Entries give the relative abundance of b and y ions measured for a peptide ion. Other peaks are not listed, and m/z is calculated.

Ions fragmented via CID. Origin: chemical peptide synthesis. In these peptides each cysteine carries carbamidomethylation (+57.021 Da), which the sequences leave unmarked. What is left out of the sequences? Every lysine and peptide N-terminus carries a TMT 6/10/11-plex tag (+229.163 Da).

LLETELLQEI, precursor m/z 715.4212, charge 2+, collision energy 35
261.145;31 y2
343.254;219 b1
389.203;62 y3
456.338;31 b2
502.287;31 y4
585.381;999 b3
615.371;62 y5
686.429;31 b4
815.471;62 b5
928.555;156 b6
1041.639;219 b7
1087.588;125 y9
1169.698;156 b8

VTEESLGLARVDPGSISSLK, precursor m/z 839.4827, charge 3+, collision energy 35
329.239;10 b1
376.276;20 y1
489.360;10 y2
559.329;20 b3
576.392;10 y3
643.369;30 b10 2+
663.424;30 y4
688.371;20 b4
692.904;20 b11 2+
750.417;999 b12 2+
775.404;10 b5
776.508;20 y5
863.540;10 y6
871.522;10 y15 2+
915.038;30 y16 2+
945.509;20 b7
979.560;20 y17 2+
1014.544;10 b18 2+
1017.614;450 y8
1058.593;10 b8
1071.086;10 b19 2+
1094.605;70 y19 2+
1499.827;20 b12

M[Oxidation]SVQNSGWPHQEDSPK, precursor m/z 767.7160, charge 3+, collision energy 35
376.276;130 y1
377.206;43 b1
473.328;217 y2
535.277;130 y7 2+
560.361;478 y3
563.306;43 b3
583.804;999 y8 2+
675.387;217 y4
676.843;174 y9 2+
685.330;217 b10 2+
691.365;43 b4
705.354;87 y10 2+
749.359;217 b11 2+
804.430;304 y5
805.408;174 b5
813.880;174 b12 2+
871.394;391 b13 2+
892.440;43 b6
914.910;130 b14 2+
932.489;304 y6
949.461;174 b7
962.971;43 y15 2+
1069.548;87 y7
1135.540;608 b8
1166.600;217 y8

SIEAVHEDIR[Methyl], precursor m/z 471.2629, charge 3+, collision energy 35
189.135;30 y1
302.219;999 y2
342.177;350 y5 2+
391.711;40 y6 2+
417.246;50 y3
427.230;100 y7 2+
430.286;10 b2
433.750;200 b6 2+
498.272;90 b7 2+
546.288;170 y4
548.293;20 y9 2+
555.785;829 b8 2+
559.329;120 b3
612.327;20 b9 2+
630.366;190 b4
683.347;150 y5
729.434;280 b5

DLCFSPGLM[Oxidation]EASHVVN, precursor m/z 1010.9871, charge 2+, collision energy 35
345.197;84 b1
451.705;14 y8 2+
458.281;42 b2
468.257;28 y4
555.289;28 y5
618.312;70 b3
626.326;28 y6
628.801;14 y12 2+
702.335;42 y13 2+
755.368;14 y7
765.380;183 b4
782.350;14 y14 2+
838.892;56 y15 2+
845.892;436 b13 2+
852.412;492 b5
895.426;844 b14 2+
902.404;42 y8
944.960;999 b15 2+
949.465;28 b6
1072.509;14 y10
1119.571;169 b8
1169.562;155 y11
1256.594;56 y12
1266.606;70 b9
1395.649;98 b10
1403.662;56 y13
1466.686;197 b11
1553.718;183 b12
1563.693;14 y14
1676.777;42 y15

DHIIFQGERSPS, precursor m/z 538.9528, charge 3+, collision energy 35
203.103;49 y2
241.632;24 b2 2+
298.174;439 b3 2+
345.197;49 b1
354.716;536 b4 2+
380.683;49 y7 2+
428.250;390 b5 2+
446.236;146 y4
454.217;414 y8 2+
482.256;512 b2
492.279;755 b6 2+
510.759;171 y9 2+
520.790;219 b7 2+
567.301;49 y10 2+
575.278;73 y5
585.311;97 b8 2+
595.340;658 b3
632.300;999 y6
663.362;146 b9 2+
706.878;487 b10 2+
708.424;609 b4
760.358;390 y7
855.493;122 b5
907.427;585 y8
1020.511;73 y9

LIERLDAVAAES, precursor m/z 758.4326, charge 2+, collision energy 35
343.254;60 b1
377.167;30 y4
456.338;50 b2
476.235;40 y5
485.300;549 b6 2+
520.819;120 b7 2+
530.767;20 y10 2+
547.272;20 y6
570.353;250 b8 2+
585.381;80 b3
587.309;20 y11 2+
605.871;300 b9 2+
641.390;360 b10 2+
662.299;40 y7
705.911;999 b11 2+
741.482;30 b4
854.566;10 b5
931.484;50 y9
969.593;90 b6
1040.630;50 b7
1060.527;40 y10
1139.699;90 b8
1173.611;70 y11
1210.736;60 b9
1281.773;50 b10

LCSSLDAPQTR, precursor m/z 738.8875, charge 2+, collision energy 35
343.254;40 b1
501.278;50 y4
503.285;30 b2
572.315;999 y5
590.317;20 b3
677.349;40 b4
687.342;20 y6
790.433;30 b5
800.426;10 y7
887.458;30 y8
905.460;999 b6
974.490;30 y9
976.497;120 b7
1134.521;70 y10
1201.608;10 b9
1302.656;10 b10

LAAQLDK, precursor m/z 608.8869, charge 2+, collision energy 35
343.254;270 b1
376.276;999 y1
414.291;250 b2
485.328;220 b3
491.303;170 y2
604.387;10 y3
613.387;110 b4
726.471;120 b5
732.445;150 y4
803.482;270 y5
841.498;819 b6
874.520;420 y6

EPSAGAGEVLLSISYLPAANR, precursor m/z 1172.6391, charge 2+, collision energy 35
359.213;193 b1
360.199;36 y3
431.236;36 y4
456.266;72 b2
528.289;650 y5
543.298;84 b3
546.296;24 y10 2+
614.335;132 b4
641.373;229 y6
671.356;180 b5
742.393;277 b6
773.435;24 y14 2+
799.415;132 b7
801.946;24 y15 2+
804.436;325 y7
865.975;24 y17 2+
891.468;999 y8
901.494;72 y18 2+
928.457;686 b8
945.010;48 y19 2+
993.536;289 y20 2+
1004.552;325 y9
1027.526;530 b9
1091.584;951 y10
1140.610;746 b10
1204.668;626 y11
1253.694;505 b11
1317.753;481 y12
1340.726;193 b12
1416.821;614 y13
1453.810;132 b13
1540.842;96 b14
1545.864;132 y14
1602.885;301 y15
1673.922;120 y16
1703.905;96 b15
1730.944;337 y17
1801.981;96 y18
1816.989;457 b16
1889.013;24 y19
1914.042;24 b17
1986.065;951 y20

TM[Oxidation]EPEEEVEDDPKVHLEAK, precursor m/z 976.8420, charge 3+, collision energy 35
376.276;20 y1
447.313;30 y2
576.355;20 y3
607.296;10 b3
689.440;70 y4
690.442;999 y8 2+
747.956;140 y9 2+
805.469;20 y10 2+
826.498;50 y5
869.991;20 y11 2+
919.525;20 y12 2+
925.567;30 y6
962.434;10 b6
1002.480;10 b13 2+
1048.567;10 y14 2+
1052.014;10 b14 2+
1120.543;20 b15 2+
1161.615;60 y16 2+
1226.136;20 y17 2+
1241.607;30 b17 2+
1379.877;20 y8
1434.614;50 b10
1549.641;170 b11

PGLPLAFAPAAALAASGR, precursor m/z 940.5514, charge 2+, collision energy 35
384.244;200 b2
390.210;10 y4
497.328;410 b3
574.331;10 y6
594.381;20 b4
645.368;20 y7
707.465;120 b5
716.405;10 y8
778.502;150 b6
884.495;210 y10
925.571;80 b7
955.532;130 y11
996.608;200 b8
1102.600;200 y12
1164.698;10 b10
1173.637;170 y13
1235.735;20 b11
1286.722;40 y14
1306.772;20 b12
1383.774;999 y15
1419.856;20 b13
1490.893;20 b14
1496.858;30 y16
1553.880;30 y17
1705.984;20 b17

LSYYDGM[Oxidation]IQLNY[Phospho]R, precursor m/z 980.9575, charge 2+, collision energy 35
343.254;60 b1
418.149;20 y2
430.286;90 b2
532.192;40 y3
545.741;10 y8 2+
593.350;80 b3
603.255;10 y9 2+
645.276;80 y4
684.786;10 y10 2+
756.413;170 b4
773.334;40 y5
871.440;999 b5
886.418;100 y6
928.461;180 b6
1033.454;20 y7
1075.497;70 b7
1090.475;539 y8
1188.581;70 b8
1205.502;60 y9
1316.639;60 b9
1368.565;80 y10
1429.724;40 b10
1531.629;40 y11
1543.766;20 b11
1618.661;60 y12
1786.796;30 b12